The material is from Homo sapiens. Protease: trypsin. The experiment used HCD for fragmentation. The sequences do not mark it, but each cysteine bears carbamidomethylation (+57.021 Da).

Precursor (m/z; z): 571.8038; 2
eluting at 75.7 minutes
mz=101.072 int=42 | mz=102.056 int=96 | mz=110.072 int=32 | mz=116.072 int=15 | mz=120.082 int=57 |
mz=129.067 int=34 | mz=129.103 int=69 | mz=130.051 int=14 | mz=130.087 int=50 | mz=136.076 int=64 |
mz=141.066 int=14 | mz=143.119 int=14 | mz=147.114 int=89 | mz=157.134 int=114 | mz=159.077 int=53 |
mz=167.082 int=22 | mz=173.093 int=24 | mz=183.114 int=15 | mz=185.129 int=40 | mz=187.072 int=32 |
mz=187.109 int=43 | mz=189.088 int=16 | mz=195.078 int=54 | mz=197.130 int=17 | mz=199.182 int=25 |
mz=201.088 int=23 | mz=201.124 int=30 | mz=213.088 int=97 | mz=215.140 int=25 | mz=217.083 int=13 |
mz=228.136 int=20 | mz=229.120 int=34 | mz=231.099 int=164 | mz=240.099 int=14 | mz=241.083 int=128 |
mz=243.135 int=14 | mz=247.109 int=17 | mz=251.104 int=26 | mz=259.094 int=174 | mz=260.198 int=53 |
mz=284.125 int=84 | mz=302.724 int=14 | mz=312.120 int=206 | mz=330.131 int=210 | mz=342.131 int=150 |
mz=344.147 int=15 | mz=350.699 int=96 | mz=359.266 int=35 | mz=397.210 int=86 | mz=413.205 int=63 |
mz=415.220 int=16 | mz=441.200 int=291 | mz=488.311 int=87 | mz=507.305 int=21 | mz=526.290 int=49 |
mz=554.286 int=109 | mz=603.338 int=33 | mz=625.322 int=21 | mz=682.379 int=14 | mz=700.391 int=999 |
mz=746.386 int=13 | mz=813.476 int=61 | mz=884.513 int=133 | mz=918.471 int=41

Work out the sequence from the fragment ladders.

The 2+ precursor at m/z 571.8038 corresponds to a neutral mass of 1141.593 Da.

Starting from water plus a proton (19.018), the y series reads from the C-terminus:
y1 147.114: +128.096 = K
y2 260.198: +113.084 = L/I
y3 359.266: +99.068 = V
y4 488.311: +129.045 = E
y5 603.338: +115.027 = D
y6 700.391: +97.053 = P
y7 813.476: +113.085 = L/I
y8 884.513: +71.037 = A
Step from the final y ion to the whole peptide (MH+): 258.09 = maybe E + E

Beginning at a proton (1.007), read the b ions from the N-terminus:
b2 259.094: +258.087 = maybe E + E
b3 330.131: +71.037 = A

From these steps alone: {258.087}ALPDEVLK. Any L could be I.

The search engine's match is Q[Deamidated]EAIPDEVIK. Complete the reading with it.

Q[Deamidated]E accounts for the 258.087 gap (calc. 258.085).
Its calculated mass is 1141.587 Da, and the precursor gives 1141.593.

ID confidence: very strong
Peak annotations: 147.114 y1, 260.198 y2, 359.266 y3, 488.311 y4, 603.338 y5, 700.391 y6, 350.699 y6 2+, 813.476 y7, 884.513 y8, 259.094 b2, 330.131 b3, 129.103 y1-H2O, 130.087 y1-NH3, 682.379 y6-H2O, 241.083 b2-H2O, 312.120 b3-H2O, 102.056 a1, 231.099 a2, 157.134 int AI-CO, 173.093 int EA-CO, 185.129 int AI, 201.088 int EA, 201.124 int EV-CO, 213.088 int PD, 229.120 int EV, 342.131 int PDE, 344.147 int DEV, 397.210 int AIPD, 441.200 int PDEV, 554.286 int PDEVI